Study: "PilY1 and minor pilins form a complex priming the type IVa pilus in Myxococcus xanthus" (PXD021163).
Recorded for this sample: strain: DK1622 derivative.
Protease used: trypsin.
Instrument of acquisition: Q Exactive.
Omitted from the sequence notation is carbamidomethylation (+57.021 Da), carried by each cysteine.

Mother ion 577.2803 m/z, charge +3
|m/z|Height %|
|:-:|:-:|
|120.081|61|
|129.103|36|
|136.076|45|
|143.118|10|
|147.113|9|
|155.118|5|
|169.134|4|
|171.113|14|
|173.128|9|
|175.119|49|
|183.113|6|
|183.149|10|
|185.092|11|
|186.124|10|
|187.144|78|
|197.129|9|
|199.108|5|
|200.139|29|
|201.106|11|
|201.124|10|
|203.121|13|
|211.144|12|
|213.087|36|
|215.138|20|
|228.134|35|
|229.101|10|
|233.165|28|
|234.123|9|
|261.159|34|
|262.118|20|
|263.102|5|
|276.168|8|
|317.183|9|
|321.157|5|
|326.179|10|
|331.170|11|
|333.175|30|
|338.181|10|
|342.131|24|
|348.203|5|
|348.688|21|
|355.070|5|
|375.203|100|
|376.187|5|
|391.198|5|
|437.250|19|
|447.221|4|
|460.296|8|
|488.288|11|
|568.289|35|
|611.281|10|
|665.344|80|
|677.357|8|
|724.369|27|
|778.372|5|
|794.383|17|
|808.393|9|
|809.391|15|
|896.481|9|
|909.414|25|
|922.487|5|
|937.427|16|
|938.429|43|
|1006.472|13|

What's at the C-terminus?
Arginine, symbol R.

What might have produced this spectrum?
YGKDFLPDEPMVYR
Confidence in the match: firm

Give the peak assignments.
Imm-F (120.081), Imm-Y (136.076), y1 (175.119), y2-NH3 (321.157), y5^2 (333.175), y2 (338.181), internal-PDE (342.131), internal-DFL (376.187), internal-KDF (391.198), y3 (437.250), y4 (568.289), b5 (611.281), y5 (665.344), b6 (724.369), b13^2 (778.372), y6 (794.383), y7 (909.414), y8 (1006.472)

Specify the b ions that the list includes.
b5, b6 and b13.

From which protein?
DNA topoisomerase 1 (topA, Q1D812), residues 783 to 796.

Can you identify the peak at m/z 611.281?
m/z 611.281 = b5; the first 5 residues (YGKDF), charge 1+.

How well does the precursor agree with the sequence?
Computed m/z 577.2800, giving +0.5 ppm error.